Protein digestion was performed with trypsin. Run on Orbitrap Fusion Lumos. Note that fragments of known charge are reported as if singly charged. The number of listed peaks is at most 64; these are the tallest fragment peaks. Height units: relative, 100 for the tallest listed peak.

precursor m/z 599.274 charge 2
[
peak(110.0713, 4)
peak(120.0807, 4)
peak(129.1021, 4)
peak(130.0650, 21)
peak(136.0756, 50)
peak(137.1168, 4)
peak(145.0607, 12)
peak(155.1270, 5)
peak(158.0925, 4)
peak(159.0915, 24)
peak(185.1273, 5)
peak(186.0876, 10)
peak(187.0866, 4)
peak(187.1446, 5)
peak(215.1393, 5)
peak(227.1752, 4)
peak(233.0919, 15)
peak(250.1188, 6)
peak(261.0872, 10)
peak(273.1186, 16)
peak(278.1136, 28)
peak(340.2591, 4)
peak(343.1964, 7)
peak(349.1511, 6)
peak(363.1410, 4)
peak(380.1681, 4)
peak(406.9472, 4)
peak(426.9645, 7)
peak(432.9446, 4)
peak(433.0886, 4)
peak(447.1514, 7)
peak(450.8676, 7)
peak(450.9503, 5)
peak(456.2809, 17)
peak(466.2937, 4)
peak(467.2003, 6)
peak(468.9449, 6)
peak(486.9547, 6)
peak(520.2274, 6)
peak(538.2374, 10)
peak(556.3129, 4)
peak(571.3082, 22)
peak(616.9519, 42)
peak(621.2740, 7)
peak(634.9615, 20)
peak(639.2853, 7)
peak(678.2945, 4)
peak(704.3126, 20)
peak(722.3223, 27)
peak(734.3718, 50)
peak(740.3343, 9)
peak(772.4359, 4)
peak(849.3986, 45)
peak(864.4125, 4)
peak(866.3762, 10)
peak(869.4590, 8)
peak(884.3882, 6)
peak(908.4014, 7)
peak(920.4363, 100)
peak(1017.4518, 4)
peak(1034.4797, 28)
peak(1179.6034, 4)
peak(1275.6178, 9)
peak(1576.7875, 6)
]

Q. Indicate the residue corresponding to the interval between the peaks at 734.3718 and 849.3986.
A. A difference of 115.0268 is observed; it matches aspartate (D), residue mass 115.0269.

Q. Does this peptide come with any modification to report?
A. Yes. Present: a heavy SILAC label on R10.

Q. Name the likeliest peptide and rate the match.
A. {"YNADYDLSAR(+10)": "very high"}

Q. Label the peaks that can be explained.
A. y1 185.13 | y3 343.20 | y4 456.28 | y5 571.31 | y6 734.37 | y7 849.40 | y8 920.44 | y9 1034.48 | b2 278.11 | b3 349.15 | y9-NH3 1017.45 | b2-NH3 261.09 | b4-NH3 447.15 | a2 250.12 | internal-NA-CO 158.09 | internal-NA 186.09 | imm(Y) 136.08

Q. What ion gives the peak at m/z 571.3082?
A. m/z 571.3082 = y5; the last 5 residues (DLSAR), charge 1+.

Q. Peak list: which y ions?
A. y1, y3, y4, y5, y6, y7, y8 and y9.